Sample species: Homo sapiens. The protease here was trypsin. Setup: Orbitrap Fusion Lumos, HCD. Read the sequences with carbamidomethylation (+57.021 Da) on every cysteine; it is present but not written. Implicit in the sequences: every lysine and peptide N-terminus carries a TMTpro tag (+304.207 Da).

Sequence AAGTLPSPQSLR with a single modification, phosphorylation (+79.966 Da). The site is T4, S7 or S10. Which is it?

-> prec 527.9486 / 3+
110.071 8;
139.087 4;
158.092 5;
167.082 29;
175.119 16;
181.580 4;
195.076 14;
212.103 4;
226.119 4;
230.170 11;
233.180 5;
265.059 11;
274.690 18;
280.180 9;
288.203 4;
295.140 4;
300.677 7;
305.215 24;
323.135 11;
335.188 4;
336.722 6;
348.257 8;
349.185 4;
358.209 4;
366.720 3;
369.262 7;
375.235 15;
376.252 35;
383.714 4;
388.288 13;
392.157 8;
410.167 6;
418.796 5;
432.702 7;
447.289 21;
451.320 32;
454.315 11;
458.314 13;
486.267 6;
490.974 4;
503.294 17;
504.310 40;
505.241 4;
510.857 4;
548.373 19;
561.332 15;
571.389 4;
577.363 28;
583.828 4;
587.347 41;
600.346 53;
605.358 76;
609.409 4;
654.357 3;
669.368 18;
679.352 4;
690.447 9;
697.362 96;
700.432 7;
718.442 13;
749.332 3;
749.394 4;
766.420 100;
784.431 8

Fits S7, not T4: y7++ at 432.702, b4+ at 605.358 and b5+ at 718.442. The ions y3+ at 375.235, y4+ at 503.294 and y5+ at 600.346 fit S7 and not S10. Site: S7. Peptide: AAGTLPS(ph)PQSLR.

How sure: 99%
Matched peaks:
158.09 → y1-NH3+
175.12 → y1+
226.12 → internal-PQ
265.06 → internal-PS(ph)
288.20 → y2+
300.68 → y5++
305.22 → cleaved tag
335.19 → y6-H3PO4++
348.26 → a1+
358.21 → y3-NH3+
375.24 → y3+
376.25 → b1+
383.71 → y7-H3PO4++
432.70 → y7++
447.29 → b2+
486.27 → y4-NH3+
503.29 → y4+
504.31 → b3+
577.36 → a4+
587.35 → b4-H2O+
600.35 → y5+
605.36 → b4+
669.37 → y6-H3PO4+
690.45 → a5+
700.43 → b5-H2O+
718.44 → b5+
749.33 → y6-H2O+
766.42 → y7-H3PO4+